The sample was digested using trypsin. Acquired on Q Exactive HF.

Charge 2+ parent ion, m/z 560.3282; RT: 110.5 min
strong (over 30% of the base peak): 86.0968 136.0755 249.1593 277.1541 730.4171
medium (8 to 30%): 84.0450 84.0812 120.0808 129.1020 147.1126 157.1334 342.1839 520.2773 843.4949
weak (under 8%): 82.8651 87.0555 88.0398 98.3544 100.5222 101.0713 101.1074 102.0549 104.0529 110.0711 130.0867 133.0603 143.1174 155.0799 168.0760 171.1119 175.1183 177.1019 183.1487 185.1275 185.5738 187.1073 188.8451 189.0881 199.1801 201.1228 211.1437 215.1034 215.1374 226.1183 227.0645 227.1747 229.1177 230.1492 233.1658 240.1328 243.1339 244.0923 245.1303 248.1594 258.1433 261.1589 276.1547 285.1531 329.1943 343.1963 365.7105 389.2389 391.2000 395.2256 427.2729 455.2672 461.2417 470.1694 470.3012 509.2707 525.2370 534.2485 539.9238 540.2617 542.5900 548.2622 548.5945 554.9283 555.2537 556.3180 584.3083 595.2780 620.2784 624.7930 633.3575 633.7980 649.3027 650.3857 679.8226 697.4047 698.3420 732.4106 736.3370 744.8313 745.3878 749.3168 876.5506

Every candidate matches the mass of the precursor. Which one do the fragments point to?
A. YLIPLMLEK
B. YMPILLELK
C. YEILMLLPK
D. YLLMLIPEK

YLIPLMLEK, candidate A. The number of matched b and y ions is 9 for A, 2 for B, 1 for C and 6 for D.

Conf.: very high, 99%
Fragment matches: [(147.1126, "y1"), (276.1547, "y2"), (389.2389, "y3"), (520.2773, "y4"), (633.3575, "y5"), (730.4171, "y6"), (365.7105, "y6^2"), (843.4949, "y7"), (277.1541, "b2"), (129.1020, "y1-18"), (130.0867, "y1-17"), (258.1433, "y2-18"), (249.1593, "a2"), (183.1487, "internal IP-28"), (199.1801, "internal LI-28"), (211.1437, "internal IP"), (215.1374, "internal LE-28"), (227.1747, "internal LI"), (243.1339, "internal LE"), (245.1303, "internal LM"), (342.1839, "internal PLM"), (455.2672, "internal IPLM"), (584.3083, "internal PLMLE"), (84.0450, "immonium E-18"), (84.0812, "immonium K-17"), (86.0968, "immonium L/I"), (101.1074, "immonium K"), (102.0549, "immonium E"), (104.0529, "immonium M"), (136.0755, "immonium Y")]